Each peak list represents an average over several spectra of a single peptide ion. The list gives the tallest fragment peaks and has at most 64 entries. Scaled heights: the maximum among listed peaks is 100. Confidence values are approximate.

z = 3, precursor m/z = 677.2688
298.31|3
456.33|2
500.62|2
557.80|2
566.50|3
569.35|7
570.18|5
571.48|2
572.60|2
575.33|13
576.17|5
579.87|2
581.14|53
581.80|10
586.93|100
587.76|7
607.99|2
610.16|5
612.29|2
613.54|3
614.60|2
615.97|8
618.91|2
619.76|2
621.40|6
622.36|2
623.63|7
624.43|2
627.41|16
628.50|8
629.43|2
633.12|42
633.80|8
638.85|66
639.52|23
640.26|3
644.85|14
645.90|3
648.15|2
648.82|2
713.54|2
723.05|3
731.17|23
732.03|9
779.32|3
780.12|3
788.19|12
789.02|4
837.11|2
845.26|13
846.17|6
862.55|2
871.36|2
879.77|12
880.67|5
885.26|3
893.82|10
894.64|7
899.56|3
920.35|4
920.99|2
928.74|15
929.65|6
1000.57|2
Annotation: y5 at 569.35, y8 +SNE at 899.56, y9 +T at 1000.57, y15^2+ at 845.26, y16^2+ +S[+79.9663] at 928.74, y16-H3PO4^2+ at 879.77, y16-H3PO4^3+ at 586.93, b17-H3PO4^2+ at 893.82, y13^2+ or b13^2+ at 731.17, y14^2+ or b14^2+ at 788.19, precursor-H3PO4^3+ at 644.85
Putative peptide: SSS[+79.9663]NNTNNMTSNEIGDHK [55%]; or S[+79.9663]SSNNTNNMTSNEIGDHK [20%]; or SS[+79.9663]SNNTNNMTSNEIGDHK [20%]
These differ only in where the modification sits.

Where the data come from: The sample analysed here came from Plasmodium falciparum. The fragmentation method was CID. Low-resolution MS/MS; allow 0.5 m/z on fragment masses.